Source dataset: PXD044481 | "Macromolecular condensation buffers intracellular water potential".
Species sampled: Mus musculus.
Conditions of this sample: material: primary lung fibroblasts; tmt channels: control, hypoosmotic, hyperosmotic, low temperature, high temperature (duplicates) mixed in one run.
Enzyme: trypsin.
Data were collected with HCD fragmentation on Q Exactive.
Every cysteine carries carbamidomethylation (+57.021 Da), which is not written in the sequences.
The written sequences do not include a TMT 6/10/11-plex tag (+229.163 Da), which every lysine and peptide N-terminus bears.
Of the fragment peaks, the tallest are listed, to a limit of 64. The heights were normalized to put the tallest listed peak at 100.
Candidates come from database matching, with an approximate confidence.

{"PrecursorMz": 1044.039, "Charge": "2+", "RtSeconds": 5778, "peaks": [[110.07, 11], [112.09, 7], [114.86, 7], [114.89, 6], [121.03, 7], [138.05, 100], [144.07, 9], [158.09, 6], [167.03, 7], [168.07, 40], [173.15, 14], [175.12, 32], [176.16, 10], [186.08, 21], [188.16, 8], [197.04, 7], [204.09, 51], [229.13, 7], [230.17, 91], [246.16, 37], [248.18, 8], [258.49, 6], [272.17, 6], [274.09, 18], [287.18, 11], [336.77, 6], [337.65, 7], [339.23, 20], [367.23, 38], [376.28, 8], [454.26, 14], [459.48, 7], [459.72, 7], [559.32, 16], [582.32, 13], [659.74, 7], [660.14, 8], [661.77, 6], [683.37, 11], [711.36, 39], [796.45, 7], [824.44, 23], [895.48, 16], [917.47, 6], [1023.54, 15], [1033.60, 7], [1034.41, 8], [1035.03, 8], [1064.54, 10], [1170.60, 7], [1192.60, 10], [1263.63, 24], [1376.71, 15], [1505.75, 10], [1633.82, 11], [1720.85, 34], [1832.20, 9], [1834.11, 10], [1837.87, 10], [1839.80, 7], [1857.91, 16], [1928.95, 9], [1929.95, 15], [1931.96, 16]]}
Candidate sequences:
1. HSQEIAQFQTELAEAR	near certain
Modifications: only the fixed ones
Molecular formula: C87[13C]4H144N25[15N]O30
Share of listed intensity explained: 52%
Bonds covered: 11 of 15
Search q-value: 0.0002
From protein: Golgin subfamily A member 3 (Golga3, P55937)
Protein's organism: Mus musculus
Precursor neutral mass: 2086.063 Da
Residues the ladder does not order: Q9-E11, L12-E14
Fragment assignments: cleaved tag (230.17); b4 (711.36); b1 (367.23); y2 (246.16); y15 (1720.85); y1 (175.12); y11 (1263.63); b5 (824.44); a1 (339.23); b6 (895.48); y5 (559.32); b7 (1023.54); y12 (1376.71); b2 (454.26); b3 (582.32); y14 (1633.82); imm(H) (110.07); a4 (683.37); y13 (1505.75); y10 (1192.60); y9 (1064.54); parent-H2O 2+ (1035.03); b8 (1170.60); imm(R-NH3) (112.09); y2-NH3 (229.13); a5 (796.45); y8 (917.47); y1-NH3 (158.09)